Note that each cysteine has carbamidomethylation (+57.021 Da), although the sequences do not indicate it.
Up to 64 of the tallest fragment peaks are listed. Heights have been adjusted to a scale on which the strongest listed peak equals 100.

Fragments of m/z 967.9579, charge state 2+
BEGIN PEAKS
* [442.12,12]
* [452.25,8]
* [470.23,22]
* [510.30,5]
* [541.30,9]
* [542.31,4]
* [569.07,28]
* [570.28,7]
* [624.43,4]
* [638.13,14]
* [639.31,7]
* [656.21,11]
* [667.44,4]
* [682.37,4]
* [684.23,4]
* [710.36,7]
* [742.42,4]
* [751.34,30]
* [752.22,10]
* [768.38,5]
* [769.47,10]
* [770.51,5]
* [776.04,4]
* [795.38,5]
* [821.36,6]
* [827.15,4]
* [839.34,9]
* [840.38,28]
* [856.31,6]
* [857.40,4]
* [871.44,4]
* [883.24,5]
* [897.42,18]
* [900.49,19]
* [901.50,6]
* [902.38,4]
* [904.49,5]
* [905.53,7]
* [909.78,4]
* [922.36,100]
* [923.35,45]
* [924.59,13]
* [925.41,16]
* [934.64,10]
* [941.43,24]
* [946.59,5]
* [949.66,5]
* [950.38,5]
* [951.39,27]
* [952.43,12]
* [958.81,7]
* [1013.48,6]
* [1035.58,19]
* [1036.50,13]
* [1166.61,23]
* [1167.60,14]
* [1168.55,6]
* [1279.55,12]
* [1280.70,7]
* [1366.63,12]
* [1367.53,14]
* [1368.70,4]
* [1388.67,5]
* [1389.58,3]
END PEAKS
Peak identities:
510.30: y4
624.43: y5
922.36: y8
1035.58: y9
1166.61: y10
1279.55: y11
1366.63: y12
470.23: b4
569.07: b5
656.21: b6
769.47: b7
900.49: b8
1013.48: b9
904.49: y8-H2O
905.53: y8-NH3
452.25: b4-H2O
638.13: b6-H2O
751.34: b7-H2O
883.24: b8-NH3
442.12: a4
541.30: a5
770.51: b7 13C
901.50: b8 13C
923.35: y8 13C
1036.50: y9 13C
1167.60: y10 13C
1280.70: y11 13C
Candidates: {"(-17.03)-QGDWVSIMIPNSNPEHK": "99%"}
Modified residues: cyclisation to pyroglutamate on the N-terminus
Theoretical neutral mass: 1933.8992 Da
Mass error: +1.0 ppm
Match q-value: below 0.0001
Residues the ladder does not order: Q1-W4, P10-S12, P14-K17

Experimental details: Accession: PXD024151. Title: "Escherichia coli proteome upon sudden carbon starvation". The biological material was derived from Escherichia coli. Sample conditions: material: cells. The proteins were cleaved with trypsin. Fragmentation was carried out by CID, with LTQ Orbitrap Elite as the instrument. Low-resolution MS/MS; allow 0.5 m/z on fragment masses.